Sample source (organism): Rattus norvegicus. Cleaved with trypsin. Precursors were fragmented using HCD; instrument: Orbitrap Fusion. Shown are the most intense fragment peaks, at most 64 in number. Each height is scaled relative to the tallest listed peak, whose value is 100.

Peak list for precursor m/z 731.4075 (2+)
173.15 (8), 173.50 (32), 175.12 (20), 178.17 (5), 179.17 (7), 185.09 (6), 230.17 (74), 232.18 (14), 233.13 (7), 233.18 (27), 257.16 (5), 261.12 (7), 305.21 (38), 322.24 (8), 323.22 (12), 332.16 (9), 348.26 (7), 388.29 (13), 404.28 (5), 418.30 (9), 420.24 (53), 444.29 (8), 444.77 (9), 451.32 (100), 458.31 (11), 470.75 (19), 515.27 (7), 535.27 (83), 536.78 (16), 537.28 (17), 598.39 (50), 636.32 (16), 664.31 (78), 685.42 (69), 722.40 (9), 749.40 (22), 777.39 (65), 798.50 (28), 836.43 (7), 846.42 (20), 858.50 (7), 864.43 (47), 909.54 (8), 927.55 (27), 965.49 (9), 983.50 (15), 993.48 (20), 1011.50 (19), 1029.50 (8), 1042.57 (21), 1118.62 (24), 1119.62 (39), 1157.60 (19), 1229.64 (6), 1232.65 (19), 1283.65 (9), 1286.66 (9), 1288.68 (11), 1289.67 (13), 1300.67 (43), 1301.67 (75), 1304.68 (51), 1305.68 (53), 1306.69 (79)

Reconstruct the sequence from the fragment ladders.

Precursor record: m/z 731.4075 | charge 2+ | neutral mass 1460.800 Da.

We read the y series from the C-terminus, starting from water plus a proton (19.018):
y1 451.32: +432.30 = K(+304.21)
y2 598.39: +147.07 = F
y3 685.42: +87.03 = S
y4 798.50: +113.08 = L/I
y5 927.55: +129.05 = E
y6 1042.57: +115.02 = D
From: last y ion; to: whole peptide (MH+); difference: 419.24 = D with the terminal +304.21

Series: b; read from: N-terminus; start: a proton (1.007):
b1 420.24: +419.23 = D with the terminal +304.21
b2 535.27: +115.03 = D
b3 664.31: +129.04 = E
b4 777.39: +113.08 = L/I
b5 864.43: +87.04 = S
b6 1011.50: +147.07 = F
Delta (MH+ - H2O - last b): 432.30 = K(+304.21)

The peptide [+304.2071]-DDELSFK[+304.2071] is the match, with a theoretical mass of 1460.801 Da. Telling L from I takes more than these masses.

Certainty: very strong, 99%
What each peak is: {"cleaved tag": 305.21, "b1": 420.24, "y1": 451.32, "b2": 535.27, "y2": 598.39, "a3": 636.32, "b3": 664.31, "y3": 685.42, "prec-18(2+)": 722.40, "a4": 749.40, "b4": 777.39, "y4": 798.50, "a5": 836.43, "b5-18": 846.42, "b5": 864.43, "y5-18": 909.54, "y5": 927.55, "a6": 983.50, "b6-18": 993.48, "b6": 1011.50, "y6": 1042.57}